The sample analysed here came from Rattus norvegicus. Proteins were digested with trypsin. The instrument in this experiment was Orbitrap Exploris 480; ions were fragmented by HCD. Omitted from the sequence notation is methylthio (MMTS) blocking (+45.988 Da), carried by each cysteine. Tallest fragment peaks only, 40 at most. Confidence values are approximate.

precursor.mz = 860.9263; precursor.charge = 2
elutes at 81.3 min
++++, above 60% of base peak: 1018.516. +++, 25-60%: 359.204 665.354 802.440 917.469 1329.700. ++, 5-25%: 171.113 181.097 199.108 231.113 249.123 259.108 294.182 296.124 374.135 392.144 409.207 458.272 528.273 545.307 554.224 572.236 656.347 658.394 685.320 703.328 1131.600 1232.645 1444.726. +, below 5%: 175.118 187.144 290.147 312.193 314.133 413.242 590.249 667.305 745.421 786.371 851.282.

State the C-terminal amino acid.
Arginine [R].

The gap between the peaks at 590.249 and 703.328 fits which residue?
Observed difference: 113.079. Matching residue: leucine or isoleucine (L/I). Residue mass: 113.084.

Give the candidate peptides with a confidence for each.
EFDPTITDGSLSVPSR (99%)

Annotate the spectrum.
1018.516  y10
359.204  y3
665.354  y13 2+
1329.700  y13
802.440  y8
917.469  y9
1131.600  y11
545.307  y5
572.236  b5-H2O
249.123  a2
1232.645  y12
259.108  b2-H2O
374.135  b3-H2O
199.108  PT internal
181.097  PT-H2O internal
703.328  b6
1444.726  y14
685.320  b6-H2O
458.272  y4
658.394  y6
171.113  PT-CO internal
528.273  y5-NH3
296.124  DPT-H2O internal
294.182  PTI-H2O internal
392.144  b3
656.347  y13-H2O 2+
745.421  y7
314.133  DPT internal
175.118  y1
413.242  PTIT internal
590.249  b5
312.193  PTI internal
786.371  b7-H2O

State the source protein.
Non-muscle caldesmon (Cald1, Q62736), residues 114 to 129.

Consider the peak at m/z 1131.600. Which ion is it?
For m/z 1131.600, the assignment is y11: the last 11 residues (ITDGSLSVPSR), charge 1+.

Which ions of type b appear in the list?
b3, b5 and b6.